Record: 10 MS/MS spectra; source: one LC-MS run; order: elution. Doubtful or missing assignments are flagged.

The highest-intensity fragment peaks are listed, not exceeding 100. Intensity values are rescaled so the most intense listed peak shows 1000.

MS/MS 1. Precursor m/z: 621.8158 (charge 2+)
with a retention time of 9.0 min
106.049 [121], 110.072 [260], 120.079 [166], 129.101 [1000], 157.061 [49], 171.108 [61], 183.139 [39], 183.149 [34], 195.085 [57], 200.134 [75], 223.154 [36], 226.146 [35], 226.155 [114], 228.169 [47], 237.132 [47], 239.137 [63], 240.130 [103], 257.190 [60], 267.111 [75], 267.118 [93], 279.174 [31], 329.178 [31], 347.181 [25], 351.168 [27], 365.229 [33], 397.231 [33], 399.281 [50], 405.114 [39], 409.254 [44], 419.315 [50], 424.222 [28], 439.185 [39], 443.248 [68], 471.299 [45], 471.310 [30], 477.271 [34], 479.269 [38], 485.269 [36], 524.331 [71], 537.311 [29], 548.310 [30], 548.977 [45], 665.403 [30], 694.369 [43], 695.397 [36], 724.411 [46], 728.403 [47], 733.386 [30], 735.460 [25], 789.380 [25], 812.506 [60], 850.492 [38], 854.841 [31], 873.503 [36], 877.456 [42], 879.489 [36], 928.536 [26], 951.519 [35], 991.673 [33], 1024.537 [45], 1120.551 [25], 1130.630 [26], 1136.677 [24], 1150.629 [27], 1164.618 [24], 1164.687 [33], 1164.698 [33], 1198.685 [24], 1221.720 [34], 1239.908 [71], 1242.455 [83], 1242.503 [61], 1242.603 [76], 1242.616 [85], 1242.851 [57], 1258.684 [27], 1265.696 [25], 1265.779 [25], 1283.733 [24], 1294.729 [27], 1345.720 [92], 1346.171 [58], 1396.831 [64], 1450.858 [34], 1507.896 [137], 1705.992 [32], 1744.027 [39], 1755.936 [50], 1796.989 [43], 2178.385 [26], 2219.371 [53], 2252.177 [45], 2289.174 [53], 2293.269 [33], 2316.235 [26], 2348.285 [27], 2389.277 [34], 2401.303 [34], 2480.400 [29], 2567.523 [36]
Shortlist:
* KVHSGRGAGAESS [75%]
Precursor neutral mass: 1241.617 Da
Ions assigned: 106.049: y1; 228.169: b2; 365.229: b3; 665.403: b6; 397.231: b8++; 850.492: b9; 1120.551: b12-NH3; 1242.616: precursor; 110.072: imm(H)

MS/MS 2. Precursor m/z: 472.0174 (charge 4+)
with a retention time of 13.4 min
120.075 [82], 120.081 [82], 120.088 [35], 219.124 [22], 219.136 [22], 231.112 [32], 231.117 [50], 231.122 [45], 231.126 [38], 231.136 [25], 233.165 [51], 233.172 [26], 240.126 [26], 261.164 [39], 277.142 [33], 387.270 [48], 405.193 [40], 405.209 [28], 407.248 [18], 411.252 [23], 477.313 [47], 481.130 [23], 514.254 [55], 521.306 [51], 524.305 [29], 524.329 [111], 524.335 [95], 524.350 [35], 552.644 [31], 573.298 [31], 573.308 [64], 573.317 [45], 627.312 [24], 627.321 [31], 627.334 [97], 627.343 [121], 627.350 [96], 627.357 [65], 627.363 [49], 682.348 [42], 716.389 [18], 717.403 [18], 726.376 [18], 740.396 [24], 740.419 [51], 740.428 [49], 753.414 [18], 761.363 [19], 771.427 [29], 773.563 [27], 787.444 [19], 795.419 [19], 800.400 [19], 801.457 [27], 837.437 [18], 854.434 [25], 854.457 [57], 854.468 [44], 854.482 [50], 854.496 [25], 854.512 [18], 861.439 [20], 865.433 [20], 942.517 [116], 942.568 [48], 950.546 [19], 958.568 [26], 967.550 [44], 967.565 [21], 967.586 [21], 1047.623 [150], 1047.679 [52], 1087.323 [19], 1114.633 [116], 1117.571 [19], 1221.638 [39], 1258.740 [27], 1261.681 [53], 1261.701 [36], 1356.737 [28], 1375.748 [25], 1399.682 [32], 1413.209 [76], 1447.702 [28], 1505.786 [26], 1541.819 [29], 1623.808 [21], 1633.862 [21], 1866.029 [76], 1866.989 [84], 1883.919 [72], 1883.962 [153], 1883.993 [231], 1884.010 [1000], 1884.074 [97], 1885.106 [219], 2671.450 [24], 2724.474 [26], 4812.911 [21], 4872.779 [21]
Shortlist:
* TEKKHFFINICHRVL [90%]
Monoisotopic mass: 1884.0192 Da | Explained intensity: 14% | Precursor neutral mass: 1884.040 Da | Order taken from the database: T1-H5, R13-L15
Ions assigned: 387.270: y3; 524.329: y4; 627.343: y5; 740.428: y6; 854.468: y7; 967.550: y8; 1114.633: y9; 1261.681: y10; 771.427: b6; 573.308: b9++; 837.437: y7-NH3; 950.546: y8-NH3; 753.414: b6-H2O; 120.081: imm(F)

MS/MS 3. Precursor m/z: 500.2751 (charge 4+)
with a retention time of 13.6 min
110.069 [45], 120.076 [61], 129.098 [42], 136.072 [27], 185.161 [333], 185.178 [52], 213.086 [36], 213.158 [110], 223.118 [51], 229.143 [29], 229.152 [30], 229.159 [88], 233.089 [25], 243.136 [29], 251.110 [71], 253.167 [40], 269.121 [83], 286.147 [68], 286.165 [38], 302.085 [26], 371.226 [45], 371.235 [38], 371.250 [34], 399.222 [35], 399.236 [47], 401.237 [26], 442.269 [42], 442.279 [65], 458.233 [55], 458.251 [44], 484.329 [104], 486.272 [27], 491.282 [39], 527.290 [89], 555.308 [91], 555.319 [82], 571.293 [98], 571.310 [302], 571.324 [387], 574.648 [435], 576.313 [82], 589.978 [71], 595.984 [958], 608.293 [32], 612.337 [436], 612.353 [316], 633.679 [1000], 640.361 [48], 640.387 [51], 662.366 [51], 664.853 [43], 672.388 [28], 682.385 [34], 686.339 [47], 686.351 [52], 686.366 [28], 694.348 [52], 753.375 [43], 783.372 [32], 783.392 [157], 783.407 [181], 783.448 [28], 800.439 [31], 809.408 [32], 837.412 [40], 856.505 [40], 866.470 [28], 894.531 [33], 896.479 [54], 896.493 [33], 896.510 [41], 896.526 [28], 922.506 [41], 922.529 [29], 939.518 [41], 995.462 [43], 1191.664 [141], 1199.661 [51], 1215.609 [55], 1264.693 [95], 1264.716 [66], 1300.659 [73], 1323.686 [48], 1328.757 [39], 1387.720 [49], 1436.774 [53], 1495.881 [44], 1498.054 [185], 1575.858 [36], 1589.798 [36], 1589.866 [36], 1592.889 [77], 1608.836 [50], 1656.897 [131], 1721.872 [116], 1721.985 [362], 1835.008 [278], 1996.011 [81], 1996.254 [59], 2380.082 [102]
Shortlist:
* VLERISTM(+15.99)RLPDERGPL [99%]
Monoisotopic mass: 1997.0728 Da | Explained intensity: 41% | Precursor neutral mass: 1997.071 Da | Order taken from the database: R4-I5, M8-R9, P16-L17
Ions assigned: 229.152: y2; 286.165: y3; 442.279: y4; 571.324: y5; 686.351: y6; 783.407: y7; 896.479: y8; 1199.661: y10; 1300.659: y11; 1387.720: y12; 694.348: y12++; 1656.897: y14; 595.984: y15+++; 633.679: y16+++; 213.158: b2; 662.366: y12-CH4SO++; 1592.889: y14-CH4SO; 1835.008: y16-CH4SO; 185.161: a2; 399.236: internal LER; 486.272: internal ERIS

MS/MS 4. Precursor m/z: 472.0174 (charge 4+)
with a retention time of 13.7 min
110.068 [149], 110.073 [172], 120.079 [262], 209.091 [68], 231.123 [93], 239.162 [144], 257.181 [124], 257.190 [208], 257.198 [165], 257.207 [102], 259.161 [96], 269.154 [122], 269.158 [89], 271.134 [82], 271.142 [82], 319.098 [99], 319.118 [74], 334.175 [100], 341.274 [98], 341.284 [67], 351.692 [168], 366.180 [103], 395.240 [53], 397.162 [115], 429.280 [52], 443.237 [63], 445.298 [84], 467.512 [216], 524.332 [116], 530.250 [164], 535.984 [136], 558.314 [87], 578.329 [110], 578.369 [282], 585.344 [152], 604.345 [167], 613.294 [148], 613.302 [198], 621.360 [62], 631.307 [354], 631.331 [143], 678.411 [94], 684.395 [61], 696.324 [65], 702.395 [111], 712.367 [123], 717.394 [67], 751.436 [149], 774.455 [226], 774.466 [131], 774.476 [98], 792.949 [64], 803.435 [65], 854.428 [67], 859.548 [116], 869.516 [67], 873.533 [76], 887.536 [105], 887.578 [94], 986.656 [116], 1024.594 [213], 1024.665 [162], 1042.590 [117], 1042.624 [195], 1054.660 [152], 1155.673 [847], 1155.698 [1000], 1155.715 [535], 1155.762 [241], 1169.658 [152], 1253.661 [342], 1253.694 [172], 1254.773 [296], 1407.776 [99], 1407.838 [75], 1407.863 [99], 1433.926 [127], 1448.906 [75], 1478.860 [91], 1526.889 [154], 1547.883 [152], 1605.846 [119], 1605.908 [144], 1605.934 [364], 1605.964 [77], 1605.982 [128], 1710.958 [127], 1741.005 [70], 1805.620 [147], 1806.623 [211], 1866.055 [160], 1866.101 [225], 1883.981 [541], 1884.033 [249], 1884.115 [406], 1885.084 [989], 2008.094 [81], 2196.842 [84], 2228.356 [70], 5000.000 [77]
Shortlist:
* GSKEQTVTIRFQKLHL [90%]
Monoisotopic mass: 1884.0581 Da | Explained intensity: 27% | Precursor neutral mass: 1884.040 Da | Order taken from the database: G1-S2, K3-Q5, I9-L14
Ions assigned: 269.158: y2; 1054.660: y8; 1155.698: y9; 578.369: y9++; 1254.773: y10; 678.411: y11++; 1741.005: y14; 530.250: b5; 631.307: b6; 585.344: b15+++; 621.360: y5-NH3; 613.294: b6-H2O; 712.367: b7-H2O; 467.512: precursor-H2O++++; 1885.084: precursor; 110.073: imm(H); 120.079: imm(F)

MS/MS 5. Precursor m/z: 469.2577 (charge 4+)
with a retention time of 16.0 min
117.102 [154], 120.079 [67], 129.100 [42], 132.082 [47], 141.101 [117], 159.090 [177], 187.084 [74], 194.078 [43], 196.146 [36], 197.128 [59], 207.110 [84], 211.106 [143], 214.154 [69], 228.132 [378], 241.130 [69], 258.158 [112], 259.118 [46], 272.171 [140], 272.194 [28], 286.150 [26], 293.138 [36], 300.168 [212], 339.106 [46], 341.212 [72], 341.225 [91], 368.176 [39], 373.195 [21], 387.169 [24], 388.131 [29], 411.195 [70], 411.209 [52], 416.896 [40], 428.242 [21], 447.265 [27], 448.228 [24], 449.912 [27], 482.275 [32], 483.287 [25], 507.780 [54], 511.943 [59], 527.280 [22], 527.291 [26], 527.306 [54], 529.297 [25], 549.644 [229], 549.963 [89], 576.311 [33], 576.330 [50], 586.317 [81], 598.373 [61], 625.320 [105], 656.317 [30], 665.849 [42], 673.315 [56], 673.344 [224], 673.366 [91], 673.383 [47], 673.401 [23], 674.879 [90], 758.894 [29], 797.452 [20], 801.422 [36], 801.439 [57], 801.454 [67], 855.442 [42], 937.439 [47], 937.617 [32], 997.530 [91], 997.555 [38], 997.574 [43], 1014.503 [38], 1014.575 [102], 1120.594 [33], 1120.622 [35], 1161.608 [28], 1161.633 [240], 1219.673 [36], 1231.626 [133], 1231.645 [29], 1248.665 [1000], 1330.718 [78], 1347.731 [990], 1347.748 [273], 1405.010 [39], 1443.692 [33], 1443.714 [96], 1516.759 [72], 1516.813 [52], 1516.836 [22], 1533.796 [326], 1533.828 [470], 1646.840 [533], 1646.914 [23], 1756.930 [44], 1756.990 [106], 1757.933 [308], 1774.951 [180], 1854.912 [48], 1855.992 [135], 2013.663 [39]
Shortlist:
* VQLWVSFGRKPMRAAQ [99%]
Monoisotopic mass: 1873.0145 Da | Explained intensity: 56% | Precursor neutral mass: 1873.002 Da | Order taken from the database: G8-R9, M12-R13, A14-Q16
Ions assigned: 576.311: y5; 673.344: y6; 801.439: y7; 1014.575: y9; 507.780: y9++; 1161.633: y10; 1248.665: y11; 416.896: y11+++; 1347.731: y12; 449.912: y12+++; 1533.796: y13; 511.943: y13+++; 1646.914: y14; 549.644: y14+++; 1774.951: y15; 228.132: b2; 341.212: b3; 527.291: b4; 529.297: b13+++; 428.242: y4-NH3; 656.317: y6-NH3; 997.530: y9-NH3; 1231.645: y11-NH3; 1330.718: y12-NH3; 665.849: y12-NH3++; 1516.759: y13-NH3; 758.894: y13-NH3++; 1756.930: y15-H2O; 1757.933: y15-NH3; 211.106: b2-NH3; 855.442: b15-H2O++; 258.158: internal WV-CO; 272.171: internal LW-CO; 286.150: internal WV; 300.168: internal LW; 448.228: internal SFGR; 527.280: internal PMRAA; 120.079: imm(F); 159.090: imm(W)

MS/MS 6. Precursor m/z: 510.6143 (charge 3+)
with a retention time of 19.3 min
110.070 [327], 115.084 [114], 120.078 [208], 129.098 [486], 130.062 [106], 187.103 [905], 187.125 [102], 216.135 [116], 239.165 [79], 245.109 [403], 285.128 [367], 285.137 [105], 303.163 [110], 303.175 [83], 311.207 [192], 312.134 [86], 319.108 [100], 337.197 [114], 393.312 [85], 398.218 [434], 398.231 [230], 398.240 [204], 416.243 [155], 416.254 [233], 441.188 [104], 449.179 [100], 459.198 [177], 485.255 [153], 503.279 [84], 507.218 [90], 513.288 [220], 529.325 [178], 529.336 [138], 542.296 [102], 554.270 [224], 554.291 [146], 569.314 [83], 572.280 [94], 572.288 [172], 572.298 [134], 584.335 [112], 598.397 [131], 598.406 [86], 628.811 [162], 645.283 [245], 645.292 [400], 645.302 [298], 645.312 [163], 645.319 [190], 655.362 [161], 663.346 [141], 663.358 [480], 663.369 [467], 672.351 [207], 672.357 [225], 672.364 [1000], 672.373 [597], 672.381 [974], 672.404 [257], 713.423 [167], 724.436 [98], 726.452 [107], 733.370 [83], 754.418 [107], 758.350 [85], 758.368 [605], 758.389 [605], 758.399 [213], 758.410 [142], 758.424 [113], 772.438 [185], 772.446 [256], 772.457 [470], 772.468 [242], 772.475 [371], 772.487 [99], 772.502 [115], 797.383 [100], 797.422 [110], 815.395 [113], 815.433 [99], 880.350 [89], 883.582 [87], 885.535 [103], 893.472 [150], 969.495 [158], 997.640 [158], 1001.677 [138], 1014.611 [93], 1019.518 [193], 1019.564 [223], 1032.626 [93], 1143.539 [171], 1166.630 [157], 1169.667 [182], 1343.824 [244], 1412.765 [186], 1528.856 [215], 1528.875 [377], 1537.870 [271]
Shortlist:
* SSKLLSGVLFHSSPA [95%]
Monoisotopic mass: 1528.8249 Da | Explained intensity: 28% | Precursor neutral mass: 1528.821 Da | Order taken from the database: S1-K3, S6-G7, P14-A15
Ions assigned: 187.103: y2; 645.302: y6; 758.389: y7; 303.163: b3; 416.254: b4; 529.336: b5; 337.197: b7++; 772.457: b8; 885.535: b9; 1032.626: b10; 1169.667: b11; 672.373: b13++; 398.240: b4-H2O; 655.362: b7-H2O; 1014.611: b10-H2O; 663.369: b13-H2O++; 312.134: internal HSS; 398.218: internal LFH; 459.198: internal FHSS; 485.255: internal LFHS; 110.070: imm(H); 120.078: imm(F)

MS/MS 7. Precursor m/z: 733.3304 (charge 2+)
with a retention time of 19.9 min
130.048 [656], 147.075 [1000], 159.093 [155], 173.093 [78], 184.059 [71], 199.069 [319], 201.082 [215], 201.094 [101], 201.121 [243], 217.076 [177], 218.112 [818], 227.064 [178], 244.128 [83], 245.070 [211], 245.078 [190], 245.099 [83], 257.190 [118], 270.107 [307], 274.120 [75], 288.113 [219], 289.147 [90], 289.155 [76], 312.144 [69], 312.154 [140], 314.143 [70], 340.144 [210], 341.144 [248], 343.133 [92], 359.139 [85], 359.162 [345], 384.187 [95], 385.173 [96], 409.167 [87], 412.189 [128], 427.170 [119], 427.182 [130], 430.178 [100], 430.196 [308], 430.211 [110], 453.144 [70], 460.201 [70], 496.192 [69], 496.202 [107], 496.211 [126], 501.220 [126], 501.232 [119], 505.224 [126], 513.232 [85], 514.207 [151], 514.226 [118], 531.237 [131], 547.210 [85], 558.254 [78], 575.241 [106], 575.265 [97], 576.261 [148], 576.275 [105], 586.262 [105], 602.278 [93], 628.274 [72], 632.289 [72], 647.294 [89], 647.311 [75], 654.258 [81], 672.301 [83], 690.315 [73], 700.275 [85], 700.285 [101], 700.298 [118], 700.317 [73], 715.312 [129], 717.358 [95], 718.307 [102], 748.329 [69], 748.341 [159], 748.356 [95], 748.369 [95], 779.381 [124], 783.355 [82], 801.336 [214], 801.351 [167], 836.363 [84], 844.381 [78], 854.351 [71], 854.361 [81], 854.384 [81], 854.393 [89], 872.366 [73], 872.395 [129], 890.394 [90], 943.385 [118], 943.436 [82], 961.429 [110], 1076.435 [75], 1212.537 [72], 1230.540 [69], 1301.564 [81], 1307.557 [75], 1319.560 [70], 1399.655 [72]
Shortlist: none found
Precursor neutral mass: 1464.646 Da

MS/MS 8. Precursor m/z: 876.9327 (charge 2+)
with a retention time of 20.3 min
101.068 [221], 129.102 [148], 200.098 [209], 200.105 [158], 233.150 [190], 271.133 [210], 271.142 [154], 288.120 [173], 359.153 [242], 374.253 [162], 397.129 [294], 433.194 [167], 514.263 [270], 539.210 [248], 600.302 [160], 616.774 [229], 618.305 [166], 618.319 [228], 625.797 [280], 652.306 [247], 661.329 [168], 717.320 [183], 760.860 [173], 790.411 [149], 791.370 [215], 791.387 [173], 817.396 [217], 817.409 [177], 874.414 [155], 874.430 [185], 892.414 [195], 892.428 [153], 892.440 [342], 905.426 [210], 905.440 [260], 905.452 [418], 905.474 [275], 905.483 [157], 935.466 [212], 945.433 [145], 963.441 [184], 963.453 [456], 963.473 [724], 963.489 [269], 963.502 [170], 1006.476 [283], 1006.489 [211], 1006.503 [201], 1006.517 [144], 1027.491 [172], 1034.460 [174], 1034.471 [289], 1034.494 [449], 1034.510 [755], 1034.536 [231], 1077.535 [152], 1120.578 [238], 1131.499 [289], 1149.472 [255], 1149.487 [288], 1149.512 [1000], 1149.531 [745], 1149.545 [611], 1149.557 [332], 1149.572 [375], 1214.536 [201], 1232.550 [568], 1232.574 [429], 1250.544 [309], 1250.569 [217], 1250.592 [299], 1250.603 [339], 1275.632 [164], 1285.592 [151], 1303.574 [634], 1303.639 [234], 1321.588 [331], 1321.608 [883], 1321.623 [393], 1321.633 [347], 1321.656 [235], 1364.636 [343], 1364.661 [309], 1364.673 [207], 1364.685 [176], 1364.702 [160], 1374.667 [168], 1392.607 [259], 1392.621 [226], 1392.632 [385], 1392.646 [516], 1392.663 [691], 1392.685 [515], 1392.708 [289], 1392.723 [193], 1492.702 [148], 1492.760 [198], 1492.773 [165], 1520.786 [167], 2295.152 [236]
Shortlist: no reliable match
Precursor neutral mass: 1751.851 Da

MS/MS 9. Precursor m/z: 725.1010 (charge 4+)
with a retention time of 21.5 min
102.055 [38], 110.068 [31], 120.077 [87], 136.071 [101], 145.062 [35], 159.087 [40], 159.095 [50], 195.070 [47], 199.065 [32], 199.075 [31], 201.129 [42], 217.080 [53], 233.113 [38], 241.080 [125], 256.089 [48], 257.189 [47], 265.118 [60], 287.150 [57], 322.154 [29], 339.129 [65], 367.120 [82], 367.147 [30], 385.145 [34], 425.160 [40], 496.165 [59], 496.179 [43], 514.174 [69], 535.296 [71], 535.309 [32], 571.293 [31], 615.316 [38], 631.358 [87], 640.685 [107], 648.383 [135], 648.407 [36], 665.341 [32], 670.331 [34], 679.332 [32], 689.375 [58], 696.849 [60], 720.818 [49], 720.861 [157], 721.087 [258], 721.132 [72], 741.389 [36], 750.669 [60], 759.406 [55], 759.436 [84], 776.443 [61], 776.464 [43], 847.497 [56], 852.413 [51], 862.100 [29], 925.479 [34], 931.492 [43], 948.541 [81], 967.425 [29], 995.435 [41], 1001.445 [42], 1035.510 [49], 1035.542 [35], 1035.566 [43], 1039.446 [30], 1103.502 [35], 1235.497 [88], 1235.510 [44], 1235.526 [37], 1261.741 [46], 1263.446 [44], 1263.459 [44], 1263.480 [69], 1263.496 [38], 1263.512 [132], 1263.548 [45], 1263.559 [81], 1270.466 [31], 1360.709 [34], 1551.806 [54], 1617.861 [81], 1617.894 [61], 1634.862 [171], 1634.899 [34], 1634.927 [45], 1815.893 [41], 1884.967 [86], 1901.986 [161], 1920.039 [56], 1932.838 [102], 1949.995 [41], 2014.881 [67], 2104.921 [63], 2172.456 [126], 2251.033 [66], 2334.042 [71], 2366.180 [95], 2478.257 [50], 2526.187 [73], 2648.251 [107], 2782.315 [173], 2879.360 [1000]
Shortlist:
* (-17.03)-QEGSEYWDRETRSARDTAQIFRVN [90%]
Monoisotopic mass: 2896.3488 Da | Explained intensity: 32% | Precursor neutral mass: 2896.375 Da | Order taken from the database: Q1-E2, G3-S4, Y6-D8, R9-E10, T11-R12, S13-D16, F21-N24
Ions assigned: 535.296: y4; 648.383: y5; 776.443: y6; 847.497: y7; 948.541: y8; 689.375: y12++; 1634.862: y14; 1920.039: y16; 640.685: y16+++; 241.080: b2; 385.145: b4; 514.174: b5; 1263.496: b10; 750.669: b19+++; 631.358: y5-NH3; 759.406: y6-NH3; 931.492: y8-NH3; 1360.709: y12-NH3; 1617.861: y14-NH3; 1901.986: y16-H2O; 2366.180: y19-H2O; 367.120: b4-H2O; 496.165: b5-H2O; 1932.838: b16-NH3; 2104.921: b18-NH3; 2648.251: b22-H2O; 1235.497: a10; 720.818: precursor-NH3++++; 102.055: imm(E)

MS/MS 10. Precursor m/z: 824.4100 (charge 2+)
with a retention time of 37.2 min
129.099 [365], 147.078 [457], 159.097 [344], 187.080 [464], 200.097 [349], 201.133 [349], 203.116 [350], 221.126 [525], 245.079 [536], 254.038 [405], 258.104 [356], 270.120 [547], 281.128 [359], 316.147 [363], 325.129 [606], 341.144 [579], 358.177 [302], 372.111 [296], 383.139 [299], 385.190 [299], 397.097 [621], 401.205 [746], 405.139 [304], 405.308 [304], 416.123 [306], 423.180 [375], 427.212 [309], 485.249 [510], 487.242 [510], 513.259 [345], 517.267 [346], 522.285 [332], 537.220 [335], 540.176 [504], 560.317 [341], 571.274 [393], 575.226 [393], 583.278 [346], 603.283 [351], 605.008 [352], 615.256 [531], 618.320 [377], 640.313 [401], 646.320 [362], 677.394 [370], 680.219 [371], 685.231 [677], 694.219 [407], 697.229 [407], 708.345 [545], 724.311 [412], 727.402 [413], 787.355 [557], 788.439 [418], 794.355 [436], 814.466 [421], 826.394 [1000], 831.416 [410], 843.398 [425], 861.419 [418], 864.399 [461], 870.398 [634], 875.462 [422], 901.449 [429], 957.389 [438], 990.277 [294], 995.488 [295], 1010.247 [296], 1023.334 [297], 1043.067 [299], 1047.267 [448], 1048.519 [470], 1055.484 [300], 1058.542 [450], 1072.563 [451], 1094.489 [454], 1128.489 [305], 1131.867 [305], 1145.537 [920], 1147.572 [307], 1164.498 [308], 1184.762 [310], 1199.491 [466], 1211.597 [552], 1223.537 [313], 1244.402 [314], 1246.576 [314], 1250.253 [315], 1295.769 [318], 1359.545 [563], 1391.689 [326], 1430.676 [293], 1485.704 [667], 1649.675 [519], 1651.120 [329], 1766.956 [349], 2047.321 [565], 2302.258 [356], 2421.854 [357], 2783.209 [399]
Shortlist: unknown
Precursor neutral mass: 1646.805 Da

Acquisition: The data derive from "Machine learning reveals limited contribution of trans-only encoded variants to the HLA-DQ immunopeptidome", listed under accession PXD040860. The sample under study is from Homo sapiens. The sample: run type: fraction series; strain: IHW09060; material: HLA-homozygous B lymphoblastoid cells; medium: RPMI with 15% fetal bovine serum and sodium pyruvate; extract: HLA-DQ-bound peptides (SPVL3 antibody affinity eluate); fraction: RP-HPLC fraction 22. Which protease was used? None; the peptides were measured undigested. Instrument = TripleTOF 5600.